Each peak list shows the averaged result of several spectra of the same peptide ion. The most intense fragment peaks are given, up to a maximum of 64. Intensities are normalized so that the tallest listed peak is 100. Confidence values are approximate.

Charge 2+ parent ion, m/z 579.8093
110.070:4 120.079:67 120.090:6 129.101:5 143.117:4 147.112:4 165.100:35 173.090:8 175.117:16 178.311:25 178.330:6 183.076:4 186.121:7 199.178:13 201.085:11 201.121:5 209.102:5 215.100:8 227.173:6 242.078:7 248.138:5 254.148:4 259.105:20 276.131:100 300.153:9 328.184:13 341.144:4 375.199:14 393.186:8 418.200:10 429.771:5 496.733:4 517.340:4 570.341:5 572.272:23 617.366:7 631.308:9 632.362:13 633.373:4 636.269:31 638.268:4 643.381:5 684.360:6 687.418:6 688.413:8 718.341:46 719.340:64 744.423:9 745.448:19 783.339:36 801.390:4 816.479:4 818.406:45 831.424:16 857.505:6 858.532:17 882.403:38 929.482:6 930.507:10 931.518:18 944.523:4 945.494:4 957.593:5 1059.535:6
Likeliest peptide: VDLISNVAGDR
Estimated confidence: 90%
Chemical formula: C48H83N15O18
Calculated monoisotopic mass: 1157.6041 Da
Share of listed intensity explained: 13%
Cleavages seen: 7 of 10
Protein's organism: Escherichia coli
Order not shown by the fragments: N6-V7, A8-D10
Peak annotations: 175.117 y1, 215.100 b2, 328.184 b3, 418.200 y4, 631.308 y6, 718.341 y7, 831.424 y8, 1059.535 y10

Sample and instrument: Organism: Escherichia coli. Precursor fragmentation: HCD.